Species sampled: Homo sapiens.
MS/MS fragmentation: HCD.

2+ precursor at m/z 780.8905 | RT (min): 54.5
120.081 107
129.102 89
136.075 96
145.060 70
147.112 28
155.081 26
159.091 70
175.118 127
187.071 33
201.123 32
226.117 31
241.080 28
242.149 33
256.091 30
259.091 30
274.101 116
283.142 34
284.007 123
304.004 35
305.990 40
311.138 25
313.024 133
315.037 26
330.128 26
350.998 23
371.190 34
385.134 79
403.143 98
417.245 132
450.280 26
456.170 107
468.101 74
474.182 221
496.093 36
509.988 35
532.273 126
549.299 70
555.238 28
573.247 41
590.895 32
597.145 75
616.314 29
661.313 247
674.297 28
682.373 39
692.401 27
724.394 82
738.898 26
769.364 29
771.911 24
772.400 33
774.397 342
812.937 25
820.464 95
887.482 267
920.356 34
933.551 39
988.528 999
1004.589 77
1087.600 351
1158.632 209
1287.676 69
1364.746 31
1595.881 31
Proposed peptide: SGEEAVTLLEDLER
Probability correct: 0.70
Alternative assignments: SGEEAVTILEDLER - 0.25
Observed mass: 1559.766 Da
Assignments (first sequence): 145.060: b2 | 175.118: y1 | 187.071: internal-GE | 201.123: internal-VT | 241.080: internal-EE-H2O | 256.091: b3-H2O | 259.091: internal-EE | 274.101: b3 | 330.128: internal-EEA | 385.134: b4-H2O | 403.143: b4 | 417.245: y3 | 456.170: b5-H2O | 474.182: b5 | 532.273: y4 | 555.238: b6-H2O | 573.247: b6 | 661.313: y5 | 674.297: b7 | 769.364: b8-H2O | 774.397: y6 | 887.482: y7 | 988.528: y8 | 1087.600: y9 | 1158.632: y10 | 1287.676: y11